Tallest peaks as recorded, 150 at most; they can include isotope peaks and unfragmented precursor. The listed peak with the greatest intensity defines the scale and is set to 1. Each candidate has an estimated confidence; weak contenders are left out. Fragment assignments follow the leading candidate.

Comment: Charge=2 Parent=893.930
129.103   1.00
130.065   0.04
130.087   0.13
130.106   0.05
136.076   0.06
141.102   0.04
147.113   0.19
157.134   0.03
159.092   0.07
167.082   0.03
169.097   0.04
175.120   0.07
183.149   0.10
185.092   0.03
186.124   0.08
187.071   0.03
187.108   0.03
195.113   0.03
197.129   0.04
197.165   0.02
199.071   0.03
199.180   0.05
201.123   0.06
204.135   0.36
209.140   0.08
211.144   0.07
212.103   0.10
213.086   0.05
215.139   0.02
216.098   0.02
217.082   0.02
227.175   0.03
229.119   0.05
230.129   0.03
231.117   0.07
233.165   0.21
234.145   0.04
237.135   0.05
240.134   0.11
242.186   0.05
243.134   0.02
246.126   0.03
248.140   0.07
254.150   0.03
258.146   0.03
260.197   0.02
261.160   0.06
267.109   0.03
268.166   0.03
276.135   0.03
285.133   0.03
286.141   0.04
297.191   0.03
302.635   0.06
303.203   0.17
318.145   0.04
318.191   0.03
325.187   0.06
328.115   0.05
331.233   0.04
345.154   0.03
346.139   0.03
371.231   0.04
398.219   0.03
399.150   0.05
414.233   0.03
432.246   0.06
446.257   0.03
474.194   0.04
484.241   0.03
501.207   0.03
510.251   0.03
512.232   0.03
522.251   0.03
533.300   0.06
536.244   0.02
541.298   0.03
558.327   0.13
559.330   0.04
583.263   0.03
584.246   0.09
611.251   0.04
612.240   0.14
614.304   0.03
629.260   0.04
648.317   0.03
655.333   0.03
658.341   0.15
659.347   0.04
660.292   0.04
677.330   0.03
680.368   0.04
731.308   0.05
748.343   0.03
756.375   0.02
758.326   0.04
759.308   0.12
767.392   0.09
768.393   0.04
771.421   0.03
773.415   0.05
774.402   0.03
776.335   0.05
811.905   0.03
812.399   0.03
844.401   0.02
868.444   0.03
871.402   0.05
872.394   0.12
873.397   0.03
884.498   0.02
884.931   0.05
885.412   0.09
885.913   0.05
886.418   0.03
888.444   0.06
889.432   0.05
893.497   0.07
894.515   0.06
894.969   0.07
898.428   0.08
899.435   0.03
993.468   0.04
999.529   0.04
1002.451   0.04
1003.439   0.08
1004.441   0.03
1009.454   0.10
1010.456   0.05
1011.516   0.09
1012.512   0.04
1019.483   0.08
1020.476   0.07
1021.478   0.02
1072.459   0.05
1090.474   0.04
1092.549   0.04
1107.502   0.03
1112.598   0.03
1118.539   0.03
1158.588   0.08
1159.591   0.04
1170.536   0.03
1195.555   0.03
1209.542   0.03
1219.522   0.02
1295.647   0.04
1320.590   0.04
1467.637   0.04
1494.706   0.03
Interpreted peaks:
147.11 y1 +K
204.14 y2 +G
303.20 y3 +V
432.25 y4 +E
533.30 y5 +T
680.37 y6 +F
767.39 y7 +S
898.43 y8 +M
1011.52 y9 +L
1158.59 y10 +F
1295.65 y11 +H
648.32 y11²⁺
756.38 y13²⁺ +SE
276.14 b2 +QF
629.26 b5 +SEH
776.34 b6 +F
889.43 b7 +L
1107.50 b9 +MS
129.10 y1-H2O
130.09 y1-NH3
186.12 y2-H2O
187.11 y2-NH3
414.23 y4-H2O
1494.71 y13-NH3
345.15 b3-H2O
346.14 b3-NH3
474.19 b4-H2O
611.25 b5-H2O
612.24 b5-NH3
758.33 b6-H2O
759.31 b6-NH3
871.40 b7-H2O
872.39 b7-NH3
1002.45 b8-H2O
1003.44 b8-NH3
1090.47 b9-NH3
1467.64 b12-NH3
248.14 a2
748.34 a6
884.93 precursor-H2O²⁺
885.41 precursor-NH3²⁺
286.14 internal EVG
398.22 internal HFL
501.21 internal FSEH
130.11 y1-H2O M+1
768.39 y7 M+1
873.40 b7-NH3 M+1
885.91 precursor-NH3²⁺ M+1
886.42 precursor-NH3²⁺ M+2
899.44 y8 M+1
1004.44 b8-NH3 M+1
1012.51 y9 M+1
1159.59 y10 M+1
ID: QFSEHFLMSFTEVGK
Est. probability: 99%
PTMs: none; Elemental formula: C82H119N19O24S; From protein: ATP synthase subunit gamma, mitochondrial (EmuJ_000115600, A0A087VYT8); Organism: Echinococcus multilocularis; Measured neutral mass: 1785.845 Da; Order not shown by the fragments: Q1-F2, S3-E4

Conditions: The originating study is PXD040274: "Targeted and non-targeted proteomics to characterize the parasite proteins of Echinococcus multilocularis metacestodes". The sample comes from Echinococcus multilocularis. Conditions of this sample: material: metacestode vesicle tissue; method: nanoLC C18, Q Exactive, data-dependent label-free. The peptides come from proteins digested with trypsin. Fragment ions were generated by HCD.